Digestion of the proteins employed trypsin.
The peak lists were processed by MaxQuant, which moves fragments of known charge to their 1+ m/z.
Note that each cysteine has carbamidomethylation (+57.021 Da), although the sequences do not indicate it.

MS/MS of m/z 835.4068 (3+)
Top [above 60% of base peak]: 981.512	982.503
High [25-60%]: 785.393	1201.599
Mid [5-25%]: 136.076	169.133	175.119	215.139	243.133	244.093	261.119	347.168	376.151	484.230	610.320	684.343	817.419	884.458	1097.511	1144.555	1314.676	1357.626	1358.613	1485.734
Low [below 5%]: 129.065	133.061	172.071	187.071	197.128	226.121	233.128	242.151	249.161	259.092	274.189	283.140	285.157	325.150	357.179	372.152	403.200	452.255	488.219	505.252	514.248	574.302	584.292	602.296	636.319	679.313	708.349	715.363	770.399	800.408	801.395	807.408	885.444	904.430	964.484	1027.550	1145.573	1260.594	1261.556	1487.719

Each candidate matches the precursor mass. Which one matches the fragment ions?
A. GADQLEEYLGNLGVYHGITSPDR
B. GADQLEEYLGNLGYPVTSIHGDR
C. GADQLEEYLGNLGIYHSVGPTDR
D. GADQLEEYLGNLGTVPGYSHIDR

Answer: B
b and y ion matches: 8 for A, 13 for B, 8 for C and 8 for D.

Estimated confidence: 0.99
Ions assigned: 175.119 is y1, 347.168 is y3, 484.230 is y4, 684.343 is y6, 785.393 is y7, 884.458 is y8, 981.512 is y9, 1201.599 is y11, 1314.676 is y12, 1485.734 is y14, 129.065 is b2, 244.093 is b3, 372.152 is b4, 964.484 is y9-NH3, 169.133 is int. PV-CO, 172.071 is int. GN, 187.071 is int. AD, 197.128 is int. PV, 215.139 is int. LE-CO, 242.151 is int. QL, 243.133 is int. LE, 259.092 is int. EE, 285.157 is int. LGN, 357.179 is int. DQL, 136.076 is imm(Y)